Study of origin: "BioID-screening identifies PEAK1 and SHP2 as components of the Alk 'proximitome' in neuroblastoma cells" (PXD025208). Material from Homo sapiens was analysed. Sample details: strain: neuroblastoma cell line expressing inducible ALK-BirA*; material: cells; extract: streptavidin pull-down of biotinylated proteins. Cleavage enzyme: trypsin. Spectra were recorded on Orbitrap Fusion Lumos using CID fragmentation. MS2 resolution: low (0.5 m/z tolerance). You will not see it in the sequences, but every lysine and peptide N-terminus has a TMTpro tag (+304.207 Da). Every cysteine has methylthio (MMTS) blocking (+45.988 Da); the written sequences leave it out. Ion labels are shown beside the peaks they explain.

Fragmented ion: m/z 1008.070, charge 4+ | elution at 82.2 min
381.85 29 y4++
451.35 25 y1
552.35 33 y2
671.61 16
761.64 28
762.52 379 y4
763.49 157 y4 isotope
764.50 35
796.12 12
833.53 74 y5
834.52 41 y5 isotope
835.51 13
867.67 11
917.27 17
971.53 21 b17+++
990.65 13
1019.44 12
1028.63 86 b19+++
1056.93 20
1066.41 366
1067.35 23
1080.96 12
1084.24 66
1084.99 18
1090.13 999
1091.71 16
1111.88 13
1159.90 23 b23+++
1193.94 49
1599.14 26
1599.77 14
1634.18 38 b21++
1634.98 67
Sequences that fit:
1) SKDIEVLEGKPIYVDCYGNLAPLTK picked at isotope +1 (moderate, 70%)
2) SKDIEVLEGKPIYVDCYGN(deam)LAPLTK (very weak, 10%)
Organism: Homo sapiens